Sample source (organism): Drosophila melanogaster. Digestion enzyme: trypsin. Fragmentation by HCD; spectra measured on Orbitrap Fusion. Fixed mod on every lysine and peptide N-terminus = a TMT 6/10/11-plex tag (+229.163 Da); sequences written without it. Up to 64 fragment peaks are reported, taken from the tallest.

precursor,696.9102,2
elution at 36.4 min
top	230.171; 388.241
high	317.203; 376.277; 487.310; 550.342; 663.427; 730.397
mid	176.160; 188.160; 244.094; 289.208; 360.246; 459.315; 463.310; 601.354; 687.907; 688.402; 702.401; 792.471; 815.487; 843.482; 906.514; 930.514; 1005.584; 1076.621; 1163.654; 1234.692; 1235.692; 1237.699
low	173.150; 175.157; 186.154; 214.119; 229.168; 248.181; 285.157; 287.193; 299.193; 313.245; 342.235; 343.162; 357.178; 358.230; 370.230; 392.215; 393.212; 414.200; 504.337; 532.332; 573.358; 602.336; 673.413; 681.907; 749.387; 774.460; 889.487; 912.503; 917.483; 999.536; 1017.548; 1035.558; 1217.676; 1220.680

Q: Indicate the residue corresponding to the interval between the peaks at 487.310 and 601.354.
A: Gap of 114.044 observed, consistent with residue mass 114.043 for asparagine (N).

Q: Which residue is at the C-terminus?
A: Residue: lysine (K).

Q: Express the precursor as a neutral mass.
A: 1391.806 Da, found by subtracting 1.00728 from the m/z and multiplying the difference by 2.

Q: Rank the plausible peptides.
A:
- SAVNEISSK (confident, 99%)

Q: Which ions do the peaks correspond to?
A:
230.171  cleaved tag
388.241  b2
730.397  b5
550.342  y3
317.203  b1
487.310  b3
663.427  y4
376.277  y1
463.310  y2
601.354  b4
906.514  y6
360.246  a2
843.482  b6
702.401  a5
459.315  a3
688.402  precursor-NH3++
289.208  a1
687.907  precursor-H2O++
792.471  y5
930.514  b7
1005.584  y7
1076.621  y8
815.487  a6
244.094  int(NE)
370.230  b2-H2O
573.358  a4
774.460  y5-H2O
1017.548  b8
414.200  int(AVNE)
889.487  y6-NH3
532.332  y3-H2O
357.178  int(NEI)
343.162  int(VNE)
999.536  b8-H2O
912.503  b7-H2O
285.157  int(AVN)
214.119  int(VN)